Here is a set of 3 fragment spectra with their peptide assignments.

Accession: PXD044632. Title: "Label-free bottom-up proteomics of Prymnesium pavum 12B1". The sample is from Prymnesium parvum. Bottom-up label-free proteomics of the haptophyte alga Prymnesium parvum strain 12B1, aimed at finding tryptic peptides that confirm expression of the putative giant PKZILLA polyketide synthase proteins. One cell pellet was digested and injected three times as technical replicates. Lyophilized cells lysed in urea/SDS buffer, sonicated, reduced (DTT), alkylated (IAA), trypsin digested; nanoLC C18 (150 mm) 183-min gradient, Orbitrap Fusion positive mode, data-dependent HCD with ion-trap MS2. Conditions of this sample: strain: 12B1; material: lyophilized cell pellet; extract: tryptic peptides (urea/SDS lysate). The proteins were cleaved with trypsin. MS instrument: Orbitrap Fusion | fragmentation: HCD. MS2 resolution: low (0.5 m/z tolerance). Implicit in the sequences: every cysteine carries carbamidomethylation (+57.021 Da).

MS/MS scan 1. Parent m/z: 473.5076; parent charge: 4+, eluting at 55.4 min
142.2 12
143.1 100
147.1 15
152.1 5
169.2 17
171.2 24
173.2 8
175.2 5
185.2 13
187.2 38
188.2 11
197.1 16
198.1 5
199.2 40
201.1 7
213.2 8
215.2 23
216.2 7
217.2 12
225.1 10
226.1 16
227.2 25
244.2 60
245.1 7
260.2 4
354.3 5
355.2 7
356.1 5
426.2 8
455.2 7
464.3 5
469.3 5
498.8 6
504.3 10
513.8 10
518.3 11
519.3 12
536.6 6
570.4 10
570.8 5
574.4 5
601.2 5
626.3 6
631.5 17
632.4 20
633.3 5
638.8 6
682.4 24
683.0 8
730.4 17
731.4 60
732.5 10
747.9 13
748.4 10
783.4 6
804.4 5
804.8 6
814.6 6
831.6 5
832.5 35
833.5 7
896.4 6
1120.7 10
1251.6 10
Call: AVILMSHLGRPDGTAQPK
Match probability: 0.99
Fragment assignments:
a2 143.1
y1 147.1
b2 171.2
b4^2 199.2
y2-18 226.1
y2-17 227.2
y2 244.2
y3-18 354.3
y3-17 355.2
y4-17 or y12^3 426.2
precursor-18^4 469.3
y10^2 513.8
y11^2 570.4
y6 601.2
y12^2 638.8
y13^2 682.4
y14^2 747.9
y15^2 804.8

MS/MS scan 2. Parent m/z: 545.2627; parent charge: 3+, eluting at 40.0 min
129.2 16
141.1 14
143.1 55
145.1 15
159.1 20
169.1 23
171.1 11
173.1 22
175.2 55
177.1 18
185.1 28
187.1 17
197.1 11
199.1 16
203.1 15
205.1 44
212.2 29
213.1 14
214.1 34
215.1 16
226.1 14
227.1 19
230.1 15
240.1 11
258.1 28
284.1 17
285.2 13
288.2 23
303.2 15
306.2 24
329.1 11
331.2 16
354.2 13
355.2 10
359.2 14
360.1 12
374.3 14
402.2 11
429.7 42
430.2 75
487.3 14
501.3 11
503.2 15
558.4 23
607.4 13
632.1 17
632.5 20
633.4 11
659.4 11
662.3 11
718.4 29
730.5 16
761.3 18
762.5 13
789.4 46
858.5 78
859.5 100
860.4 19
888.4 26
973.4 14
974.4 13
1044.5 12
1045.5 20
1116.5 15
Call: FGTAAAAADPEEEAKR
Match probability: 0.99
Fragment assignments:
y1 175.2
a2 177.1
b2-18 187.1
b2 205.1
b3-18 288.2
y2 303.2
b3 306.2
b8^2 331.2
b4-18 359.2
y3 374.3
y7^2 429.7
y8^2 487.3
b6-18 501.3
y4 503.2
y10^2 558.4
y5 632.5
y5 isotope 633.4
b15^2 730.5
y6 761.3
y7 858.5
y8 973.4
y9 1044.5

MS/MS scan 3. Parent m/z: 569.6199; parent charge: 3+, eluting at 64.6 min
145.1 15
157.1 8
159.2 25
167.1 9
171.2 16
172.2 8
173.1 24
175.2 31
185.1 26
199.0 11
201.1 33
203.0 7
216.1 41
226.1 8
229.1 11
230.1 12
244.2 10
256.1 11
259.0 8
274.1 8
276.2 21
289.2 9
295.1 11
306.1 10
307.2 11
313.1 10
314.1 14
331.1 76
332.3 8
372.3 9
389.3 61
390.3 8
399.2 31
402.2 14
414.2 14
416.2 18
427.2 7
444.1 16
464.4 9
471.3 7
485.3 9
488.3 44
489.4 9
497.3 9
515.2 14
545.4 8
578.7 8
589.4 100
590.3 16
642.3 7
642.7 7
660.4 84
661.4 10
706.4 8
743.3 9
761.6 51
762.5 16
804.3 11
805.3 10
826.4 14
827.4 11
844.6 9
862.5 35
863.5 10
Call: TNDIAGDGTTTATVLTR
Match probability: 0.99
Fragment assignments:
y1-18 157.1
y1 175.2
b2 216.1
y2 276.2
b3-17 314.1
b3 331.1
y3-17 372.3
y3 389.3
y3 isotope 390.3
b9-18^2 414.2
a4 416.2
b4-17 427.2
b4 444.1
y4-17 471.3
y4 488.3
y4 isotope 489.4
b5-18 497.3
b5 515.2
y5 589.4
y5 isotope 590.3
y6-18 642.3
y6 660.4
y6 isotope 661.4
y7 761.6
y7 isotope 762.5
y8 862.5
y8 isotope 863.5